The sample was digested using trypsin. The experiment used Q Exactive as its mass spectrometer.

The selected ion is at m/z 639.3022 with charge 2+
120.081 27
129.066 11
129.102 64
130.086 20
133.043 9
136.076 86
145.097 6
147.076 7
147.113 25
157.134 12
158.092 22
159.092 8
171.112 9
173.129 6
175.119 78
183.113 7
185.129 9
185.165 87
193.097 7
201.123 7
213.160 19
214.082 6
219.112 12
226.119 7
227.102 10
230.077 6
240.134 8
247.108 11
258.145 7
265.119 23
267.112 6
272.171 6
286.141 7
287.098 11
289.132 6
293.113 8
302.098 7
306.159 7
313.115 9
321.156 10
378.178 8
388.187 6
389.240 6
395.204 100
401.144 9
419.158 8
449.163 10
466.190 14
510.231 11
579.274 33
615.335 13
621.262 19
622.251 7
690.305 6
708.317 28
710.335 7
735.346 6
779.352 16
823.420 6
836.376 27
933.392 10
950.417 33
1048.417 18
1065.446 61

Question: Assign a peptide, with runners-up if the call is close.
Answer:
#1 LVDNGAELC(cam)MR, high

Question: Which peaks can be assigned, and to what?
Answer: 175.119 y1, 306.159 y2, 466.190 y3, 579.274 y4, 708.317 y5, 779.352 y6, 836.376 y7, 950.417 y8, 1065.446 y9, 213.160 b2, 158.092 y1-NH3, 289.132 y2-NH3, 449.163 y3-NH3, 690.305 y5-H2O, 933.392 y8-NH3, 1048.417 y9-NH3, 185.165 a2, 129.066 int GA, 230.077 int DN, 287.098 int DNG, 133.043 immonium C(cam)

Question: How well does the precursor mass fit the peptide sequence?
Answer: From the calculated m/z, 639.3025, an error of -0.4 ppm follows.

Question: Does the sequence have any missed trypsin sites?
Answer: No missed sites.